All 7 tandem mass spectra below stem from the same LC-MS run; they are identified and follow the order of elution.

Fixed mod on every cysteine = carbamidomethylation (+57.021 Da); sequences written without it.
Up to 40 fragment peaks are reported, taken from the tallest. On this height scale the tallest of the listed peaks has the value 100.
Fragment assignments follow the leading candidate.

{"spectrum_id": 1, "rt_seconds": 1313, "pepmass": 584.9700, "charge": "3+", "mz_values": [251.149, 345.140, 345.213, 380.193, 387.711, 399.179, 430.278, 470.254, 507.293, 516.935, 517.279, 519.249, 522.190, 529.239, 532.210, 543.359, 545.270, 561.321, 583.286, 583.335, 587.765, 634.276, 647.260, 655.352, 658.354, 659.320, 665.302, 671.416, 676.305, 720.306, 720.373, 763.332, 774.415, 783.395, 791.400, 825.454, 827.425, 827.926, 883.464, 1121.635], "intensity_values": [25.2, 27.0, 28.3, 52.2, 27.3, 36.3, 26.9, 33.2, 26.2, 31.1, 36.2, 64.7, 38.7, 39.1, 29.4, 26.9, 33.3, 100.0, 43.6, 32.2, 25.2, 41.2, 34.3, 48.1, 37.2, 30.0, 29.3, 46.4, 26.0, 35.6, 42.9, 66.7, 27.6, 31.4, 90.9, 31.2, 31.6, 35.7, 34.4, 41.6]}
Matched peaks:
mz,ion
561.32,y10^2
655.35,y12^2
1121.64,y10
827.93,y15^2 13C
827.43,y15^2
345.21,y3
Likeliest peptide: VSQEGMPHLETAKPTK
Confidence in the match: highly likely, 90%
Precursor error: +0.3 ppm
Matched intensity: 18%
Measured neutral mass: 1751.888 Da

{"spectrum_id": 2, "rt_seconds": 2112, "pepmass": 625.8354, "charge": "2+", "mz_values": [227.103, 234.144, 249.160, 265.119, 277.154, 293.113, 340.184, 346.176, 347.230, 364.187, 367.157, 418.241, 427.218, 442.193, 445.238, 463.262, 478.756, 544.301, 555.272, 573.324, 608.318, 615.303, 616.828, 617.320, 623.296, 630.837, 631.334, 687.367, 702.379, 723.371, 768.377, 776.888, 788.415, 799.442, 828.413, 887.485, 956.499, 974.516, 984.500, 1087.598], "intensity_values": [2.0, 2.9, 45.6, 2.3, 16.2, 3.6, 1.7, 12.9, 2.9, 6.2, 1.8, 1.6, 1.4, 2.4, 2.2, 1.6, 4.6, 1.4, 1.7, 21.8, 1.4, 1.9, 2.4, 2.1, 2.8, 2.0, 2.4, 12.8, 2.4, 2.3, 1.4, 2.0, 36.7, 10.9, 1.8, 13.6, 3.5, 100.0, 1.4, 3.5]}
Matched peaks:
mz,ion
974.52,y9
249.16,a2
788.42,y7
573.32,y5
277.15,b2
887.49,y8
346.18,b3-H2O
687.37,y6
364.19,b3
478.76,y9-H2O^2
956.50,y9-H2O
1087.60,y10
234.14,y2
347.23,y3
442.19,int. TNPE
616.83,precursor-H2O^2
617.32,precursor-NH3^2
227.10,int. PE
340.18,int. PEL
427.22,int. PELS
544.30,y10^2
Likeliest peptide: YLSVTNPELSK
Confidence in the match: almost certain, 99%
Precursor error: +0.7 ppm
Matched intensity: 86%
Measured neutral mass: 1249.656 Da

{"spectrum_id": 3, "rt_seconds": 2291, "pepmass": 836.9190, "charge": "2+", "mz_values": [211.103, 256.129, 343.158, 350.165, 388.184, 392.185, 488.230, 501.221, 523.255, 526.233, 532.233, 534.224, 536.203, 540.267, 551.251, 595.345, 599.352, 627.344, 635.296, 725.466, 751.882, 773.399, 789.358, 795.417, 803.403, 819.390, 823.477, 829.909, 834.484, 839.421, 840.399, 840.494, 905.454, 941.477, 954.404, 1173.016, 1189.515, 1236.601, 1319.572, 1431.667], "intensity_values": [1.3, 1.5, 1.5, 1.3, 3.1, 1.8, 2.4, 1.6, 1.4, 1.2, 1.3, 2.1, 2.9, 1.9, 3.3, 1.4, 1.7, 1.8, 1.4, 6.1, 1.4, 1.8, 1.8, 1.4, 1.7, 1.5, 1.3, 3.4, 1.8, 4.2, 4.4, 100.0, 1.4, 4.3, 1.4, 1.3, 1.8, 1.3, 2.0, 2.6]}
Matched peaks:
mz,ion
1431.67,y11
540.27,y4
1189.52,y9
595.35,b5-H2O
905.45,b7
Likeliest peptide: KILEEEYIDYETK
Confidence in the match: highly likely, 90%
Precursor error: -0.5 ppm
Matched intensity: 5%
Measured neutral mass: 1671.823 Da

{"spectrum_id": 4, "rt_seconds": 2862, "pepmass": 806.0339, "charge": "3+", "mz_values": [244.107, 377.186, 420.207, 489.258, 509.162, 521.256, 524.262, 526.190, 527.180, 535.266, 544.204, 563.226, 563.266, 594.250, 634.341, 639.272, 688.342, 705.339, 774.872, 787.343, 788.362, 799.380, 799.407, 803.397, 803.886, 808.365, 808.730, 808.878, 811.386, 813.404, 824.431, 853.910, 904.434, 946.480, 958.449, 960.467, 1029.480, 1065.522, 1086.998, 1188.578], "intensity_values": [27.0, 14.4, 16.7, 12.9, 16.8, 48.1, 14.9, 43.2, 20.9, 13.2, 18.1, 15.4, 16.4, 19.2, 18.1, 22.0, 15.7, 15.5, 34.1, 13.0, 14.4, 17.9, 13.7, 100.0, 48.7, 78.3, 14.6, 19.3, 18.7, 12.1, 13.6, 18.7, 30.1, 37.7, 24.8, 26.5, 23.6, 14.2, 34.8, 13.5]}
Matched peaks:
mz,ion
1087.00,y19^2
774.87,y13^2
904.43,y16^2
244.11,b2
1029.48,y18^2
853.91,y15^2
Likeliest peptide: GWDSYTSAPQNVGLFNECDKK
Confidence in the match: highly likely, 90%
Precursor error: -0.1 ppm
Matched intensity: 17%
Measured neutral mass: 2415.080 Da

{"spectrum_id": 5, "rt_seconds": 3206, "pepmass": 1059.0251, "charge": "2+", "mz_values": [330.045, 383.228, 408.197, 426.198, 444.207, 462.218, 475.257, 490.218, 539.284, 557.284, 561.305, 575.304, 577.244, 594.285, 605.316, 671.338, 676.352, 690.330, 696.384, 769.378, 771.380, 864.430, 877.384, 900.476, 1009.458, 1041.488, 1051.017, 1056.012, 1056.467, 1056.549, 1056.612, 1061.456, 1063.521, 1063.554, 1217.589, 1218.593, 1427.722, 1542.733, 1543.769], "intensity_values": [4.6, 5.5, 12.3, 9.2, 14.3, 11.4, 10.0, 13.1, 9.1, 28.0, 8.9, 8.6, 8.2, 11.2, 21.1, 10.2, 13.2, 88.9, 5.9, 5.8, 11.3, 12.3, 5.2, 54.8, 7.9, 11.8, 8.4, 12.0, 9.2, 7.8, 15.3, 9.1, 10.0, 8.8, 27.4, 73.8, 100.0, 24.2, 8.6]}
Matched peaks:
mz,ion
1427.72,y13
690.33,b7
900.48,b9
1217.59,y11
1542.73,y14
605.32,y5
444.21,b5-H2O
676.35,y6
462.22,b5
575.30,b6
769.38,b8-H2O
Likeliest peptide: ISSSSLDPLPQANMAEDLTK
Confidence in the match: highly likely, 90%
Precursor error: -0.1 ppm
Matched intensity: 52%
Measured neutral mass: 2116.036 Da

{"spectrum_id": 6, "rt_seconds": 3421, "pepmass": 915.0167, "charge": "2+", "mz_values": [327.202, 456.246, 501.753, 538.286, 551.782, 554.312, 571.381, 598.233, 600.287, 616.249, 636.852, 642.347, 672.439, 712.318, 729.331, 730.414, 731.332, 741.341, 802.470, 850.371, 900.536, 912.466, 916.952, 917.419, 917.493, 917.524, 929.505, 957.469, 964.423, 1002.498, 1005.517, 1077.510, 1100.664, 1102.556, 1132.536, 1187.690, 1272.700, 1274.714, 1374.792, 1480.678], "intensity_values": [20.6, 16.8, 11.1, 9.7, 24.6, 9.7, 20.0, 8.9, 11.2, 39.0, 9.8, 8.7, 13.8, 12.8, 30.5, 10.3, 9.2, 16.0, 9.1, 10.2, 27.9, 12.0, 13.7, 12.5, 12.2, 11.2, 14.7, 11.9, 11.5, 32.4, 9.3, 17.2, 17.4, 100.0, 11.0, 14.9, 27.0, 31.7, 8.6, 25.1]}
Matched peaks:
mz,ion
1274.71,y12
900.54,y8
327.20,b3
571.38,y5
1100.66,y10
456.25,b4
1187.69,y11
929.51,b9
672.44,y6
912.47,b9-NH3
538.29,b5-NH3
642.35,b6
Likeliest peptide: NIVEVSSSIVETPITIK
Confidence in the match: almost certain, 99%
Precursor error: -0.3 ppm
Matched intensity: 29%
Measured neutral mass: 1828.019 Da

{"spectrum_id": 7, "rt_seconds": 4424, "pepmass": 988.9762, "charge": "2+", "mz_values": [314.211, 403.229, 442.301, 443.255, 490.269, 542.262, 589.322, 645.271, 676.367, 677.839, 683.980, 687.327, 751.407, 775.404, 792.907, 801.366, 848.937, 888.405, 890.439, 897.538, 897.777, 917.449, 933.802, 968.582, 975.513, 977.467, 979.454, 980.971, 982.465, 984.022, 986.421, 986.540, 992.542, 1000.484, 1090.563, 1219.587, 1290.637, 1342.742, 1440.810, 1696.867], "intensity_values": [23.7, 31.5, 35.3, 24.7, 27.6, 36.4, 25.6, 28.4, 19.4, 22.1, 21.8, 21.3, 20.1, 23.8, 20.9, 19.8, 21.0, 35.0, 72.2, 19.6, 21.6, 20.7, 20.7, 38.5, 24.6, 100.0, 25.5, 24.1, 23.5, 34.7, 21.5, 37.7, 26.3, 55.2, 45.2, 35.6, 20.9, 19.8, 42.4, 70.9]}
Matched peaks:
mz,ion
977.47,y8
890.44,y7
1000.48,b9
1090.56,y9
1219.59,y10
403.23,y3
490.27,y4
589.32,y5
443.26,b4
775.40,y6
314.21,b3
982.47,b9-H2O
687.33,b6
1290.64,y11
Likeliest peptide: SLIEDEAELSDWVSDLR
Confidence in the match: almost certain, 99%
Precursor error: +0.2 ppm
Matched intensity: 42%
Measured neutral mass: 1975.938 Da

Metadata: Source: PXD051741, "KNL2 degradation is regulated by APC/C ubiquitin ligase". Sample from Arabidopsis thaliana. Recorded for this sample: extract: IgG bead affinity purification, in-gel tryptic digest. Protease: trypsin. Spectrometer: maXis.